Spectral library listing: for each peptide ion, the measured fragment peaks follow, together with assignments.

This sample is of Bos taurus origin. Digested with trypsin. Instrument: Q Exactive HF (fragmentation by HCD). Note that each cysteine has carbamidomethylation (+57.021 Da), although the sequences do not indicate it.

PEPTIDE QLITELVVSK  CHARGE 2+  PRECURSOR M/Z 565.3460
141.068	58	?
142.121	74	?
142.276	57	?
147.113	266	y1
152.191	61	?
157.133	73	?
169.134	295	?
173.128	76	?
175.119	233	?
183.150	83	?
185.091	128	?
185.127	75	?
185.165	661	?
187.144	61	?
196.145	174	?
197.129	508	?
201.123	126	?
204.837	61	?
213.090	113	?
213.160	284	?
214.154	367	a2
215.137	85	?
216.135	68	y2-H2O
223.155	139	?
224.139	162	b2-H2O
225.120	72	b2-NH3
226.119	76	?
229.118	80	?
231.097	103	?
234.144	330	y2
242.149	163	b2
244.155	315	?
251.149	150	?
258.109	79	?
261.091	144	?
272.043	58	?
276.156	69	?
303.978	300	?
310.212	75	?
312.156	166	?
333.214	265	y3
334.690	115	?
335.188	116	?
337.223	80	b3-H2O
342.129	80	?
344.134	68	?
344.180	124	ITE internal
357.224	144	?
366.689	312	?
367.190	384	?
372.119	77	?
387.150	77	?
421.228	137	?
432.281	123	y4
441.205	68	?
443.192	73	?
443.251	83	TELV internal
444.257	110	?
456.317	340	?
472.253	150	?
473.170	71	?
526.243	174	?
536.251	405	?
542.320	88	?
545.364	229	y5
556.340	785	precursor-H2O++
571.321	144	?
635.315	196	?
639.331	149	?
656.437	169	?
660.337	125	?
668.372	999	?
674.408	261	y6
680.396	104	b6-H2O
690.488	108	?
730.286	102	?
732.373	820	?
775.456	777	y7
779.477	149	b7-H2O
785.469	165	?
825.406	83	?
829.346	91	?
830.345	169	?
845.471	79	?
888.535	549	y8
916.520	402	?
918.511	90	?
941.437	91	?
Estimated probability: 0.99

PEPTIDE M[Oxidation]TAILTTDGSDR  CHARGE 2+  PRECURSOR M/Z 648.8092
147.113	138	?
157.098	65	?
157.134	62	AI-CO internal
158.093	96	y1-NH3
169.134	416	?
172.072	44	?
173.129	111	?
175.119	164	y1
185.093	67	b2-CH4SO
185.129	56	AI internal
187.108	86	?
187.144	93	LT-CO internal
199.109	47	?
201.123	107	?
211.144	48	?
213.034	224	?
215.139	104	LT internal
217.137	572	?
221.096	110	a2
226.118	74	?
228.107	43	?
231.079	59	b2-H2O
243.135	131	?
244.166	59	?
245.132	497	?
249.090	902	b2
261.157	83	?
268.165	64	?
276.102	105	?
289.599	45	?
292.131	82	a3
302.117	149	b3-H2O
303.964	103	?
304.006	159	?
320.127	398	b3
332.201	51	?
332.617	55	?
369.223	110	?
384.204	82	?
405.220	141	a4
415.200	116	b4-H2O
433.212	199	b4
434.200	276	y4
437.185	107	?
439.220	99	?
507.238	104	?
528.289	84	b5-H2O
542.755	87	?
543.255	98	?
547.161	49	?
548.275	96	?
549.224	125	y5
639.793	52	?
640.302	66	precursor-NH3++
642.643	87	?
663.293	232	?
673.315	215	?
690.838	77	?
731.299	46	?
746.327	71	?
751.323	783	y7
800.434	63	?
810.333	216	?
831.362	70	?
864.406	999	y8
869.418	67	?
875.367	52	?
879.421	55	?
939.376	345	?
977.490	526	y9
978.505	214	?
988.463	128	?
995.415	70	?
1048.534	306	y10
1052.453	330	?
1159.563	79	?
1183.502	61	?
Estimated probability: 0.99